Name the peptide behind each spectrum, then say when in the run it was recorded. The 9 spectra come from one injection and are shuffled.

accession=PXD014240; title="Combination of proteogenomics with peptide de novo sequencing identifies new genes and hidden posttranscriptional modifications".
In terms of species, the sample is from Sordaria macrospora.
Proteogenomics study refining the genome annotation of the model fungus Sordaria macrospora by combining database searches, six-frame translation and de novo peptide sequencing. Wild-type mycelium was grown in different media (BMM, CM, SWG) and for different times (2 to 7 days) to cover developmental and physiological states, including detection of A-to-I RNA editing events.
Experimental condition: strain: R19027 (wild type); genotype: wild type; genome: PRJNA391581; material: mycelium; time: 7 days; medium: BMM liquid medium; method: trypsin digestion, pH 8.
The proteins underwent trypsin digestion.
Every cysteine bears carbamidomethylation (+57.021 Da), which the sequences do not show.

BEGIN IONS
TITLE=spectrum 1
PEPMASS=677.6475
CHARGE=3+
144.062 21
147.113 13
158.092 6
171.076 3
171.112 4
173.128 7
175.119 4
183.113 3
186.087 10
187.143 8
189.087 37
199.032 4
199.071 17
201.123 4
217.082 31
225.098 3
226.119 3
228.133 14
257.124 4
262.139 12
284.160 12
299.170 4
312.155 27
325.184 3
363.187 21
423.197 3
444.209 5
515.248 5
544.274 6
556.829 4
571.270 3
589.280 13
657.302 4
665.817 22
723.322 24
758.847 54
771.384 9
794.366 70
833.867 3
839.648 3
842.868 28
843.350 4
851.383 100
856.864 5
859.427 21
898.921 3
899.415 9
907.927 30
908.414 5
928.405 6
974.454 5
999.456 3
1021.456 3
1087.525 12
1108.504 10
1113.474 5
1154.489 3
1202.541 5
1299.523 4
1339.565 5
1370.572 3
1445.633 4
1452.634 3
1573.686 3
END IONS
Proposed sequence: DTLNAADQDIDRNPETDK [confident]
Interpreted peaks: 147.11: y1 | 262.14: y2 | 363.19: y3 | 589.28: y5 | 859.43: y7 | 974.45: y8 | 1087.53: y9 | 544.27: y9++ | 665.82: y11++ | 1445.63: y12 | 723.32: y12++ | 758.85: y13++ | 794.37: y14++ | 851.38: y15++ | 907.93: y16++ | 217.08: b2 | 444.21: b4 | 515.25: b5 | 571.27: y5-H2O | 657.30: y11-NH3++ | 842.87: y15-NH3++ | 898.92: y16-H2O++ | 899.42: y16-NH3++ | 199.07: b2-H2O | 312.16: b3-H2O | 1154.49: b11-H2O | 189.09: a2 | 158.09: NA-CO internal | 186.09: NA internal | 228.13: LN internal | 257.12: NAA internal | 299.17: LNA internal
RT (min): 28.7

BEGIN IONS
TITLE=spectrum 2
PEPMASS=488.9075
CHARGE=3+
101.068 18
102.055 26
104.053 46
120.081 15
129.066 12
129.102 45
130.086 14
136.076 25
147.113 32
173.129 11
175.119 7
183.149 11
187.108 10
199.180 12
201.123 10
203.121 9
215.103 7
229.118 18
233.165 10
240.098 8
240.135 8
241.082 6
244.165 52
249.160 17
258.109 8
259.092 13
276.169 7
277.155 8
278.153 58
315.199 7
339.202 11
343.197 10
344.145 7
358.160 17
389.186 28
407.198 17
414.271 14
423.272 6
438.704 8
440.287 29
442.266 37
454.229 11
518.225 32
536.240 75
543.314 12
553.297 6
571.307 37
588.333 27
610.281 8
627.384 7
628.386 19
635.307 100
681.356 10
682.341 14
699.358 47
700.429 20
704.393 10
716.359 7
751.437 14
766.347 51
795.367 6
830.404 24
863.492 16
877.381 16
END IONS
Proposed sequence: KVDVEQMVEEMK [confident]
Interpreted peaks: 147.11: y1 | 278.15: y2 | 407.20: y3 | 536.24: y4 | 635.31: y5 | 766.35: y6 | 343.20: b3 | 442.27: b4 | 571.31: b5 | 699.36: b6 | 830.40: b7 | 129.10: y1-H2O | 130.09: y1-NH3 | 389.19: y3-H2O | 518.23: y4-H2O | 877.38: y7-NH3 | 438.70: y7-H2O++ | 553.30: b5-H2O | 277.16: b5-H2O++ | 681.36: b6-H2O | 682.34: b6-NH3 | 315.20: a3 | 414.27: a4 | 543.31: a5 | 187.11: VD-CO internal | 201.12: VE-CO internal | 215.10: VD internal | 229.12: VE internal | 240.10: EQ-H2O internal | 241.08: EE-H2O internal | 258.11: EQ internal | 259.09: EE internal | 344.15: DVE internal | 358.16: VEE internal | 102.06: imm E | 104.05: imm M
RT (min): 48.6

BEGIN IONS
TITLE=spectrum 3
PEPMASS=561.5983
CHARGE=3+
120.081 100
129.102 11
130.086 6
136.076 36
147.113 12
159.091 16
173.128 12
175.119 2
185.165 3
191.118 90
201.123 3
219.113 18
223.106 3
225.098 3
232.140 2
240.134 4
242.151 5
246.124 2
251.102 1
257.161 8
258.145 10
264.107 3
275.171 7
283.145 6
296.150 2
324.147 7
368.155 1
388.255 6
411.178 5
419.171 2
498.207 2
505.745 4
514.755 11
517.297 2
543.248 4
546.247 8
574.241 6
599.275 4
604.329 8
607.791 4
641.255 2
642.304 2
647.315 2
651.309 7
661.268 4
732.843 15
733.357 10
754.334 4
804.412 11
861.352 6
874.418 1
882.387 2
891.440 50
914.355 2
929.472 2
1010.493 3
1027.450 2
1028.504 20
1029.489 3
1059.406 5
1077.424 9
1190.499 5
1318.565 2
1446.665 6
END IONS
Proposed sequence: AFYSWHSAESELQK [confident]
Interpreted peaks: 147.11: y1 | 275.17: y2 | 388.26: y3 | 517.30: y4 | 604.33: y5 | 804.41: y7 | 891.44: y8 | 1028.50: y9 | 514.76: y9++ | 607.79: y10++ | 651.31: y11++ | 732.84: y12++ | 219.11: b2 | 129.10: y1-H2O | 130.09: y1-NH3 | 257.16: y2-H2O | 258.15: y2-NH3 | 874.42: y8-NH3 | 1010.49: y9-H2O | 505.75: y9-H2O++ | 599.28: y10-NH3++ | 642.30: y11-H2O++ | 1446.67: y12-H2O | 191.12: a2 | 223.11: YS-CO internal | 225.10: HS internal | 242.15: LQ internal | 251.10: YS internal | 296.15: WH-CO internal | 324.15: WH internal | 411.18: SWH internal | 498.21: SWHS internal | 574.24: YSWH internal | 120.08: imm F | 136.08: imm Y | 159.09: imm W
RT (min): 40.4

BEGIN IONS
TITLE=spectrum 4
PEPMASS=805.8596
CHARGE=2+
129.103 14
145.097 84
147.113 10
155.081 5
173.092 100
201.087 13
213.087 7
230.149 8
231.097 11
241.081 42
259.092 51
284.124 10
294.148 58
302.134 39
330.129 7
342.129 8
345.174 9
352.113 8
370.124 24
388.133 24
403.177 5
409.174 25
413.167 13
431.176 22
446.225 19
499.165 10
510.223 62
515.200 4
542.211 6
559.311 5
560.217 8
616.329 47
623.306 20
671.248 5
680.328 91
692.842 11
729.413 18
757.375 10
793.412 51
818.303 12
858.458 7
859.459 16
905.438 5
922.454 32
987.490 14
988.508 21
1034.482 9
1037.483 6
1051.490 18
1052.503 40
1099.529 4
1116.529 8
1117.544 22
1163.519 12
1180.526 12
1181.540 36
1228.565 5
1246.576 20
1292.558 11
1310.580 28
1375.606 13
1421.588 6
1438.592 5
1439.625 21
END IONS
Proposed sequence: TAEEEEELGLTDM[Oxidation]K [confident]
Interpreted peaks: 147.11: y1 | 294.15: y2 | 409.17: y3 | 510.22: y4 | 623.31: y5 | 680.33: y6 | 793.41: y7 | 922.45: y8 | 1051.49: y9 | 173.09: b2 | 302.13: b3 | 431.18: b4 | 560.22: b5 | 818.30: b7 | 129.10: y1-H2O | 230.15: y2-CH4SO | 345.17: y3-CH4SO | 446.23: y4-CH4SO | 559.31: y5-CH4SO | 616.33: y6-CH4SO | 729.41: y7-CH4SO | 858.46: y8-CH4SO | 1163.52: y10-NH3 | 1292.56: y11-NH3 | 1421.59: y12-NH3 | 155.08: b2-H2O | 284.12: b3-H2O | 413.17: b4-H2O | 542.21: b5-H2O | 671.25: b6-H2O | 145.10: a2 | 201.09: AE internal | 231.10: EE-CO internal | 241.08: EE-H2O internal | 259.09: EE internal | 330.13: AEE internal | 370.12: EEE-H2O internal | 388.13: EEE internal
RT (min): 36.4

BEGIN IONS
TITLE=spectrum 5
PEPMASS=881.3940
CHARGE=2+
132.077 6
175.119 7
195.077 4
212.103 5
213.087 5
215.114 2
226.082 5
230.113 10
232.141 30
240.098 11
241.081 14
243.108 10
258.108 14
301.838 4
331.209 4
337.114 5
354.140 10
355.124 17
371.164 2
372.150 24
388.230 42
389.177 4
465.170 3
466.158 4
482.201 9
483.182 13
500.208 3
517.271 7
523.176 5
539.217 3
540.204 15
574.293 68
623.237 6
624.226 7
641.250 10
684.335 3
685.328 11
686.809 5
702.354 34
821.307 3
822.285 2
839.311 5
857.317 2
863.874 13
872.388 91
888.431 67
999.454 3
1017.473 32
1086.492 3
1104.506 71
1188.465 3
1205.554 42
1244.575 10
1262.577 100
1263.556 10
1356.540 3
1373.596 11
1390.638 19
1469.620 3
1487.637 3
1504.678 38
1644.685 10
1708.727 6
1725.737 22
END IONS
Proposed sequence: QENQGTSEWQGEGVGR [confident]
Interpreted peaks: 175.12: y1 | 232.14: y2 | 331.21: y3 | 388.23: y4 | 517.27: y5 | 574.29: y6 | 702.35: y7 | 888.43: y8 | 1017.47: y9 | 1104.51: y10 | 1205.55: y11 | 1262.58: y12 | 1390.64: y13 | 1504.68: y14 | 258.11: b2 | 372.15: b3 | 500.21: b4 | 215.11: y2-NH3 | 685.33: y7-NH3 | 1086.49: y10-H2O | 1244.58: y12-H2O | 1373.60: y13-NH3 | 686.81: y13-H2O++ | 240.10: b2-H2O | 241.08: b2-NH3 | 354.14: b3-H2O | 355.12: b3-NH3 | 482.20: b4-H2O | 483.18: b4-NH3 | 539.22: b5-H2O | 540.20: b5-NH3 | 641.25: b6-NH3 | 1356.54: b12-H2O | 230.11: a2 | 872.39: parent-H2O++ | 243.11: NQ internal
RT (min): 23.7

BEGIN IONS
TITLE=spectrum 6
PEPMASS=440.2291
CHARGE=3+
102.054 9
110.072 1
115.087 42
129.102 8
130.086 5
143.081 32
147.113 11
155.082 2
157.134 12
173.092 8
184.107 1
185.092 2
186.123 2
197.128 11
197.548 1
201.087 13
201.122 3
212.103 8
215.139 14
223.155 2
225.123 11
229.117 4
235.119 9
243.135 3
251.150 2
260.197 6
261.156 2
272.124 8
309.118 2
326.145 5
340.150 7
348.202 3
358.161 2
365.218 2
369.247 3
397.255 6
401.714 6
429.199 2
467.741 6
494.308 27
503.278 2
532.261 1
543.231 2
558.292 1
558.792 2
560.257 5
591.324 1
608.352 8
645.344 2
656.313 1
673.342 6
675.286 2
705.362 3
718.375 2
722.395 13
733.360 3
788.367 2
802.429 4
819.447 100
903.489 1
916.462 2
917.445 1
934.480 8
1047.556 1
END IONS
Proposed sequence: AAELDPNNPHIK [confident]
Interpreted peaks: 147.11: y1 | 260.20: y2 | 397.26: y3 | 494.31: y4 | 608.35: y5 | 722.40: y6 | 819.45: y7 | 934.48: y8 | 467.74: y8++ | 1047.56: y9 | 143.08: b2 | 272.12: b3 | 129.10: y1-H2O | 130.09: y1-NH3 | 591.32: y5-NH3 | 705.36: y6-NH3 | 401.71: y7-NH3++ | 916.46: y8-H2O | 917.45: y8-NH3 | 115.09: a2 | 173.09: AE-CO internal | 184.11: PN-CO internal | 201.09: AE internal | 201.12: LD-CO internal | 212.10: PN internal | 215.14: EL-CO internal | 223.16: HI-CO internal | 225.12: EL-H2O internal | 229.12: LD internal | 235.12: PH internal | 243.14: EL internal | 251.15: HI internal | 326.15: PNN internal | 340.15: ELD-H2O internal | 348.20: PHI internal | 358.16: ELD internal | 429.20: AELD internal | 560.26: PNNPH internal | 673.34: PNNPHI internal | 102.05: imm E | 110.07: imm H
RT (min): 17.3

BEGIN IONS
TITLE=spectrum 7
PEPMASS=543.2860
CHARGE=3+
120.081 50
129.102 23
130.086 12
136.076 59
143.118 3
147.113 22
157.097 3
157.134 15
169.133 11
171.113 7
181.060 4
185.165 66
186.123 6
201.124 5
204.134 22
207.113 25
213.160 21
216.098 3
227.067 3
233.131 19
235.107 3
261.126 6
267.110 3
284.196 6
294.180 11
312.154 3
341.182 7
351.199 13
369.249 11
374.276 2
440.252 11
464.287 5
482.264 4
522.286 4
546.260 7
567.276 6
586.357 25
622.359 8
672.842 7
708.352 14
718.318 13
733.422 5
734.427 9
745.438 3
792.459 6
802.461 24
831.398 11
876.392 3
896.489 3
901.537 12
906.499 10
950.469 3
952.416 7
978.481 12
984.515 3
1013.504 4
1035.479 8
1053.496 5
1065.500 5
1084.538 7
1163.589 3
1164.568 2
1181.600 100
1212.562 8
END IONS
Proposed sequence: QDIVEHNGLTNLFK [confident]
Interpreted peaks: 147.11: y1 | 294.18: y2 | 204.13: y3++ | 622.36: y5 | 792.46: y7 | 906.50: y8 | 522.29: y9++ | 129.10: y1-H2O | 130.09: y1-NH3 | 227.07: b2-NH3 | 567.28: b5-H2O | 876.39: b8-NH3 | 216.10: a2 | 120.08: imm F
Further peaks fit a co-eluting peptide: M[Oxidation]ILGDPSYFPDKVK, 3+, precursor 542.61. Ions: 261.13: b2 | 374.28: y3 | 546.26: b5 | 586.36: y5 | 733.42: y6 | 896.49: y7
RT (min): 52.3

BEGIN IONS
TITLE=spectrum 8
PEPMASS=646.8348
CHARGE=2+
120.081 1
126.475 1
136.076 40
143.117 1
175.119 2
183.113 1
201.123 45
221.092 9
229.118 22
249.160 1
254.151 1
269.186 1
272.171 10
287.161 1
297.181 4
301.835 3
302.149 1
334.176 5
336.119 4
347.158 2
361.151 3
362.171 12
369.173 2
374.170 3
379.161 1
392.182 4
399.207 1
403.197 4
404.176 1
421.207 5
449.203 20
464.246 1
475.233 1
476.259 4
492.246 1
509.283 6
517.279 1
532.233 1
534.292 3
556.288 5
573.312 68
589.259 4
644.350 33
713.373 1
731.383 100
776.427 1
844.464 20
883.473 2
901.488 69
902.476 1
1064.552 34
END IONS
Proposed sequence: DIYGLSAPGFPR [confident]
Interpreted peaks: 175.12: y1 | 272.17: y2 | 476.26: y4 | 573.31: y5 | 644.35: y6 | 731.38: y7 | 844.46: y8 | 901.49: y9 | 1064.55: y10 | 229.12: b2 | 392.18: b3 | 449.20: b4 | 556.29: y5-NH3 | 713.37: y7-H2O | 883.47: y9-H2O | 374.17: b3-H2O | 201.12: a2 | 421.21: a4 | 221.09: YG internal | 302.15: PGF internal | 334.18: IYG internal | 120.08: imm F | 136.08: imm Y
RT (min): 69.2

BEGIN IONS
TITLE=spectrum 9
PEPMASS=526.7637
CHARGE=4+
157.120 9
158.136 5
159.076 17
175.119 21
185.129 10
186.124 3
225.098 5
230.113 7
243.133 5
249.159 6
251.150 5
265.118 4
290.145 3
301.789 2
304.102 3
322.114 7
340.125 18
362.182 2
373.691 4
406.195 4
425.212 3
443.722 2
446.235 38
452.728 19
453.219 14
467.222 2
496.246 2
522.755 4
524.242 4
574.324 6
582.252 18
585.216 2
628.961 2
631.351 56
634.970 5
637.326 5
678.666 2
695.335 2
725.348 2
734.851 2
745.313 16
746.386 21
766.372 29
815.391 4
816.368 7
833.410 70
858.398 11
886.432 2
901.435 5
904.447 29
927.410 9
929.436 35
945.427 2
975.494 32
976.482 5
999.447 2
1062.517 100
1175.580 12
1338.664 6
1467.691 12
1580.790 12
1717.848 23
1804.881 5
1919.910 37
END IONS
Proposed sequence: AIDSHLEYISAASDGKGVDR [confident]
Interpreted peaks: 175.12: y1 | 290.15: y2 | 446.24: y4 | 631.35: y6 | 746.39: y7 | 373.69: y7++ | 833.41: y8 | 904.45: y9 | 452.73: y9++ | 1062.52: y11 | 1338.66: y13 | 1580.79: y15 | 1717.85: y16 | 1804.88: y17 | 1919.91: y18 | 185.13: b2 | 524.24: b5 | 637.33: b6 | 766.37: b7 | 929.44: b8 | 886.43: y9-H2O | 443.72: y9-H2O++ | 522.76: y11-H2O++ | 725.35: y14-H2O++ | 901.44: a8 | 159.08: SA internal | 186.12: GK internal | 225.10: SH internal | 230.11: SAA internal | 243.13: LE internal | 251.15: HL internal | 322.11: DSH-H2O internal | 340.13: DSH internal | 406.20: LEY internal | 467.22: SHLE internal
RT (min): 37.0